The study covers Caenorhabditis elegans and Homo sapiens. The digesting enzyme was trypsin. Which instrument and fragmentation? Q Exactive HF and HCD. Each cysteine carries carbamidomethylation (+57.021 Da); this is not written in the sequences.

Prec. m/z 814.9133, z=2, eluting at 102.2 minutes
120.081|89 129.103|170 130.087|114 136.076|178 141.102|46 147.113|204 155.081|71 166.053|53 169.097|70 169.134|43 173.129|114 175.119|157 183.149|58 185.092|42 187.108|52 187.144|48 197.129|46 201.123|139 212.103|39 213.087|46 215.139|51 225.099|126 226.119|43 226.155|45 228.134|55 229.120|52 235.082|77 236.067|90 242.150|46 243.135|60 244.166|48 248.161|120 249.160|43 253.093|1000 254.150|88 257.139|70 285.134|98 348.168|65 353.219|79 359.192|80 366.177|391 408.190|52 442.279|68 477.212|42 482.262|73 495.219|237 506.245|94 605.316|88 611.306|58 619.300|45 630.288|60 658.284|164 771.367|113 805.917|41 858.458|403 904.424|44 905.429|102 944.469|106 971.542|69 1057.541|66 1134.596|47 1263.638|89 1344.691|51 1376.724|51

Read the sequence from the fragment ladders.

The precursor appears at m/z 814.9133 with charge 2+; its neutral mass is 1627.812 Da.

y fragments, read from the C-terminus, starting with one water and one proton (19.018):
y1 147.113: +128.095 = K
y2 248.161: +101.048 = T
y4 506.245: +258.084 = perhaps E + E
y5 605.316: +99.071 = V
y(n) 858.458: +253.142 = a gap consistent with P + R
y(n) 971.542: +113.084 = L/I
y(n) 1134.596: +163.054 = Y
y(n) 1263.638: +129.042 = E
y(n) 1376.724: +113.086 = L/I
Whole peptide (MH+) minus the last y ion: 252.10 = a gap consistent with D + H

Stepping through the b ions from the N-terminus, beginning from a proton (1.007):
b2 253.093: +252.086 = a gap consistent with D + H
b3 366.177: +113.084 = L/I
b4 495.219: +129.042 = E
b5 658.284: +163.065 = Y
b6 771.367: +113.083 = L/I

Reading, N- to C-terminus: <252.086>LEYL<253.142>V<258.084>TK (unresolved stretches are given as masses). L is written for L/I.

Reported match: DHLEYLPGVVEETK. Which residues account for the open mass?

- DH: calculated 252.086, observed 252.086
- PGV: calculated 253.143, observed 253.142
- EE: calculated 258.085, observed 258.084
Peptide mass: 1627.809 Da (calculated).

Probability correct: 99%
Explained peaks: y1 at 147.113 | y2 at 248.161 | y4 at 506.245 | y5 at 605.316 | y8 at 858.458 | y9 at 971.542 | y10 at 1134.596 | y11 at 1263.638 | y12 at 1376.724 | b2 at 253.093 | b3 at 366.177 | b4 at 495.219 | b5 at 658.284 | b6 at 771.367 | y1-H2O at 129.103 | y1-NH3 at 130.087 | y3-H2O at 359.192 | b2-H2O at 235.082 | b3-H2O at 348.168 | b4-H2O at 477.212 | a2 at 225.099 | a5 at 630.288 | internal PG at 155.081 | internal VE-CO at 201.123 | internal LE-CO at 215.139 | internal VE at 229.120 | internal LE at 243.135 | internal PGV at 254.150 | internal PGVV at 353.219 | internal PGVVE at 482.262 | internal PGVVEE at 611.306 | immonium Y at 136.076